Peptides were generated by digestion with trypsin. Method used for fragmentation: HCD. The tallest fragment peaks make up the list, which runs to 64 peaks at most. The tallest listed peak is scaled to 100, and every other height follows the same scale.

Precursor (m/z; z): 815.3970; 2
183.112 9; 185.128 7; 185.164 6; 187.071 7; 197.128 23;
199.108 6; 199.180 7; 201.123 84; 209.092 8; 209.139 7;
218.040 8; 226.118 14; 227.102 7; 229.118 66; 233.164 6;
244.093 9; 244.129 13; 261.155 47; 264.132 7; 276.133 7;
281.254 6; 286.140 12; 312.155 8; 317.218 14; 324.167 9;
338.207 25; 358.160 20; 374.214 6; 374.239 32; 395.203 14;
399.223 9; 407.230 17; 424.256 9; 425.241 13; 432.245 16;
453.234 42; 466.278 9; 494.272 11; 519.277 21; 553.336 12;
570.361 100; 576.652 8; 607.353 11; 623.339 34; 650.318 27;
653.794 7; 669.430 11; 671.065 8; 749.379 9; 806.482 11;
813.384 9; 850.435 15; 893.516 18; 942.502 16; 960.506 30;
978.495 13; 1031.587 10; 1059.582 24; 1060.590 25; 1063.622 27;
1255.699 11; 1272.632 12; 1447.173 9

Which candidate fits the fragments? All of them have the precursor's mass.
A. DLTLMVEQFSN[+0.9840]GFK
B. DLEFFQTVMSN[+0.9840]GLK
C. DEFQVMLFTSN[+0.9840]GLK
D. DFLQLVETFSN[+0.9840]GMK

Option B: DLEFFQTVMSN[+0.9840]GLK. A count of matched b and y ions gives 1 for A, 10 for B, 3 for C and 0 for D.

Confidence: secure, 99%
Peaks accounted for:
a2: 201.123
b2: 229.118
int N[+0.9840]GL: 286.140
y3: 317.218
b3: 358.160
y4: 432.245
y5: 519.277
y6: 650.318
y7: 749.379
y8: 850.435
y9: 978.495
y11: 1272.632